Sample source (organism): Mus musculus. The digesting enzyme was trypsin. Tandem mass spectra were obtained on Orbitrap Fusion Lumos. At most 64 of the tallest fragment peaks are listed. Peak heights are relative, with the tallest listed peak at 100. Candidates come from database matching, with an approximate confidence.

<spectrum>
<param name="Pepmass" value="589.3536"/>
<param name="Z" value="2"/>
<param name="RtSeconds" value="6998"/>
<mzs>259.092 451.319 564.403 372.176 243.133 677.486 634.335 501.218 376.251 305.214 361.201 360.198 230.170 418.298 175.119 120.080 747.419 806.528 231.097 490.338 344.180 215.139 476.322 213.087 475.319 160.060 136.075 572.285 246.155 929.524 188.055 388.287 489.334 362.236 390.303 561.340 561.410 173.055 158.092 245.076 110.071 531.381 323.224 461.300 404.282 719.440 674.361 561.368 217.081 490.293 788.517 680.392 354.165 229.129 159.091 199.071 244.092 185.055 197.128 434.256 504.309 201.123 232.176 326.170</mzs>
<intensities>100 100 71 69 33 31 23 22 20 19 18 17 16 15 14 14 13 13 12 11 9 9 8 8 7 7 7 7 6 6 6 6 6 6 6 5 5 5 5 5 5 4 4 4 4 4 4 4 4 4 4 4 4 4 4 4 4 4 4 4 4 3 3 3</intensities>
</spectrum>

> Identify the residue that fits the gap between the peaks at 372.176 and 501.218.
Gap: 129.042 | Match: glutamate (E) | Residue mass: 129.043

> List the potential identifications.
EELELLK(+304.21)
Certainty: 95%

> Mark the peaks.
m/z 451.319: y(1) +K(+304.21)
m/z 564.403: y(2) +L
m/z 677.486: y(3) +L
m/z 806.528: y(4) +E
m/z 259.092: b(2) +EE
m/z 372.176: b(3) +L
m/z 501.218: b(4) +E
m/z 788.517: y(4)-H2O
m/z 354.165: b(3)-H2O
m/z 231.097: a(2)
m/z 344.180: a(3)
m/z 215.139: internal EL-CO
m/z 243.133: internal EL
m/z 305.214: cleaved tag

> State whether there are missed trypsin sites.
Zero missed sites.

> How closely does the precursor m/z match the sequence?
The theoretical value, m/z 589.3536, yields a relative error of 0.0 ppm.

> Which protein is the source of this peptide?
Mitochondrial proton/calcium exchanger protein (Letm1, Q9Z2I0), residues 566 to 572.

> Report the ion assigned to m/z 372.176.
At m/z 372.176 the ion is b(3), which denotes the first 3 residues (EEL), charge 1+.